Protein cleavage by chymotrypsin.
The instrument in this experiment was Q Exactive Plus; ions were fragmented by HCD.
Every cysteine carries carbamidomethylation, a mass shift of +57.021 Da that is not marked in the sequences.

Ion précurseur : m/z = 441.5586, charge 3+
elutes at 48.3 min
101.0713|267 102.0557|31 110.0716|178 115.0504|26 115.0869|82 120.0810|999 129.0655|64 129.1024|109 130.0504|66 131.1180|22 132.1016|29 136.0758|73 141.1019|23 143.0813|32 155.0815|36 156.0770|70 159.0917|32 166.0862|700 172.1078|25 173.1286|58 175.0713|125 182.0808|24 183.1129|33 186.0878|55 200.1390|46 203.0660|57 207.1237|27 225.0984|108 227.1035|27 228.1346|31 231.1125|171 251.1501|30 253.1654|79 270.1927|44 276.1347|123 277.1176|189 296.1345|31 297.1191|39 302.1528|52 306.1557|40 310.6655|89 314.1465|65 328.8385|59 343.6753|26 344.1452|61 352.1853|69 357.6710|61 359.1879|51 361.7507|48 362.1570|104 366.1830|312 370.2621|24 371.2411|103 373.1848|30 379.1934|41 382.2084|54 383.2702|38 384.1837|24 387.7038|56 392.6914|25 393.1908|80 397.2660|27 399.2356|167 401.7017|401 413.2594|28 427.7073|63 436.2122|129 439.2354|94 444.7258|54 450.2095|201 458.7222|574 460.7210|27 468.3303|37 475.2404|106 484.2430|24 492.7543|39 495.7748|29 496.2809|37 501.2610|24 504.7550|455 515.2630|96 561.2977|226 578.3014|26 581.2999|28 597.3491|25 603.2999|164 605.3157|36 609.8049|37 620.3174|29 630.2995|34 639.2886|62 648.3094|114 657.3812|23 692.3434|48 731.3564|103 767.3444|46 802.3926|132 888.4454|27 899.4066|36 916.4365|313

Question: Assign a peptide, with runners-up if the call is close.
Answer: SHHLQQANIQF (high)

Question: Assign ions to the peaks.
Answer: imm. Q at 101.0713; imm. H at 110.0716; imm. F at 120.0810; y1 at 166.0862; internal AN at 186.0878; internal NI-CO at 200.1390; b2 at 225.0984; internal NI at 228.1346; internal HL at 251.1501; y2-H2O at 276.1347; y2-NH3 at 277.1176; b5++ at 302.1528; internal QAN at 314.1465; b3-H2O at 344.1452; b6-NH3++ at 357.6710; b3 at 362.1570; b6++ at 366.1830; b7-H2O++ at 392.6914; b7-NH3++ at 393.1908; b7++ at 401.7017; b8-NH3++ at 450.2095; b8++ at 458.7222; b4 at 475.2404; b9++ at 515.2630; b5 at 603.2999; y10-NH3++ at 609.8049; b6 at 731.3564; b7 at 802.3926; a8 at 888.4454; b8-NH3 at 899.4066; b8 at 916.4365

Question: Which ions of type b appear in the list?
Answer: b2, b3, b4, b5, b6, b7, b8 and b9.

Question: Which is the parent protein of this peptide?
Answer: Cytoplasmic dynein 1 heavy chain 1 (DYNC1H1, Q14204), residues 3533 to 3543.

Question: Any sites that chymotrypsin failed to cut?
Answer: The chain stayed uncut after L4, which makes 1.